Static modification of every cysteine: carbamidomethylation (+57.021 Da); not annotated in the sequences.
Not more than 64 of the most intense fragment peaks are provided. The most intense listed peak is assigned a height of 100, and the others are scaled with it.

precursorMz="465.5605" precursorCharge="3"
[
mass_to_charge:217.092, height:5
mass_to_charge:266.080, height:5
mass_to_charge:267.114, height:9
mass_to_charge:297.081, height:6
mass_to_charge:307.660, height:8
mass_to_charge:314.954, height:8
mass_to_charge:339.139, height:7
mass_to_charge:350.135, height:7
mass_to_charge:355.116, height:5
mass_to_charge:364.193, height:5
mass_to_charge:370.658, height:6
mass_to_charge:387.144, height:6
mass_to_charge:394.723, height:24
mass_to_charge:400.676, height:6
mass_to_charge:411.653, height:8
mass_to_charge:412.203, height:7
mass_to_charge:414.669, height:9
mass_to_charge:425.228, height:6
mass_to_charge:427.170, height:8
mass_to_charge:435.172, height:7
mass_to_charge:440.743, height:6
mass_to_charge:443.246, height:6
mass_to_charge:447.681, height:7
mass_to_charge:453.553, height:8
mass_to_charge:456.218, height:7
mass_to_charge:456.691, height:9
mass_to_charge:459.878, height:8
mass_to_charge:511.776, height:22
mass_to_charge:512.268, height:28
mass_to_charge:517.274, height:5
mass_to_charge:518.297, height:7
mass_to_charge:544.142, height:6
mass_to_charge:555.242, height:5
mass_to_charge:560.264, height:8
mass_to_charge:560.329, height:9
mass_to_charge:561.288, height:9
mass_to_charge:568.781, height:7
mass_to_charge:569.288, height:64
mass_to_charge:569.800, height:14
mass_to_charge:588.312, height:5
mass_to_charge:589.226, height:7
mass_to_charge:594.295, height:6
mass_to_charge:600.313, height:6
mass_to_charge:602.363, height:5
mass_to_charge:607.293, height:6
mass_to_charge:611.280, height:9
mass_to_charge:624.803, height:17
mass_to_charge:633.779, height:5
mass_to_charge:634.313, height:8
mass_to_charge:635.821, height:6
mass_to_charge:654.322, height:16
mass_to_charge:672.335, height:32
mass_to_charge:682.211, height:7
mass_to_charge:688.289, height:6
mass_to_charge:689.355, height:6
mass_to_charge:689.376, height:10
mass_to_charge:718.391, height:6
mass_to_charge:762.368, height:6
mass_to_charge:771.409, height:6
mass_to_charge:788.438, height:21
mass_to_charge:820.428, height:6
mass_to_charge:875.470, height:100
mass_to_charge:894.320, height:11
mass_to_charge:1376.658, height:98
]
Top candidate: QEDFSVETQRR [near certain]
Modifications: none
Elemental formula: C57H91N19O22
Precursor mass error: +0.8 ppm
Intensity explained: 42%
Protein: Lipoprotein (CCNA_02597, A0A0H3C9H7)
Position in protein: 66-76
Organism: Caulobacter vibrioides
Interpreted peaks: 350.135 (int DFS), 394.723 (y6^2+), 459.878 (p-17^3+), 511.776 (y8^2+), 560.329 (y4), 569.288 (y9^2+), 589.226 (b5-18), 624.803 (y10-18^2+), 672.335 (y5-17), 688.289 (b6-18), 689.376 (y5), 771.409 (y6-17), 788.438 (y6), 875.470 (y7)

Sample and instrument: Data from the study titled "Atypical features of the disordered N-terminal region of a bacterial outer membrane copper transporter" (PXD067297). The analysed material came from Caulobacter vibrioides NA1000. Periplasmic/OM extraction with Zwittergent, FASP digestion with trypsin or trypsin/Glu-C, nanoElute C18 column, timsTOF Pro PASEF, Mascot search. The sample: strain: NA1000; medium: PYE. Proteins were subjected to digestion with trypsin. Spectra were acquired on timsTOF Pro.